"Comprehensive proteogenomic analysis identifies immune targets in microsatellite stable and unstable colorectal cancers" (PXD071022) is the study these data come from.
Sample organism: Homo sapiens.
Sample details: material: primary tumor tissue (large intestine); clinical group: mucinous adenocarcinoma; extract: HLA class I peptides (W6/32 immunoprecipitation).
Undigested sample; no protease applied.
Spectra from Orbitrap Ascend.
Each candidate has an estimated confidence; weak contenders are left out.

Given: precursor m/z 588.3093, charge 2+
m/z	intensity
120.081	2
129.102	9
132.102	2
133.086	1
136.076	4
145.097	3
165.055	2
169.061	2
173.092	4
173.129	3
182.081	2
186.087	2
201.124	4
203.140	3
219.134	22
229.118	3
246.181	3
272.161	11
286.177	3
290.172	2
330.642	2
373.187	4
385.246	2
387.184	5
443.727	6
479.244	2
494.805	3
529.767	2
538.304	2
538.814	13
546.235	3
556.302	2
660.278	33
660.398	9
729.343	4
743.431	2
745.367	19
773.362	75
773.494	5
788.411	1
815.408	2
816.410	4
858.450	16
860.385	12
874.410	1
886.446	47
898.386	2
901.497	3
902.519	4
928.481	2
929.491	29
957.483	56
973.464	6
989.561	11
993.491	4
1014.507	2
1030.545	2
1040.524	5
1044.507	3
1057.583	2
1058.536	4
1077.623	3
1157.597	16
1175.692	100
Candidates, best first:
  REMENIIATV (0.99)
Elemental formula: C49H86N14O17S
Monoisotopic mass: 1174.6016 Da
Precursor error: +2.1 ppm
Cleavages seen: 6 of 9
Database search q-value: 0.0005
Source protein: Activating signal cointegrator 1 complex subunit 3 (ASCC3, Q8N3C0)
Organism: Homo sapiens
Neutral mass: 1174.604 Da
Residues the ladder does not order: R1-E4
What each peak is: internal-AT-CO = 145.10; internal-AT = 173.09; y2-H2O = 201.12; y2 = 219.13; y3-H2O = 272.16; internal-IAT = 286.18; y3 = 290.17; b5(2+) = 330.64; y4-H2O = 385.25; b6(2+) = 387.18; b7(2+) = 443.73; b8(2+) = 479.24; b9(2+) = 529.77; b4 = 546.24; b5 = 660.28; a6 = 745.37; b6 = 773.36; a7 = 858.45; b7 = 886.45; a8 = 929.49; b8 = 957.48; b9-H2O = 1040.52; b9 = 1058.54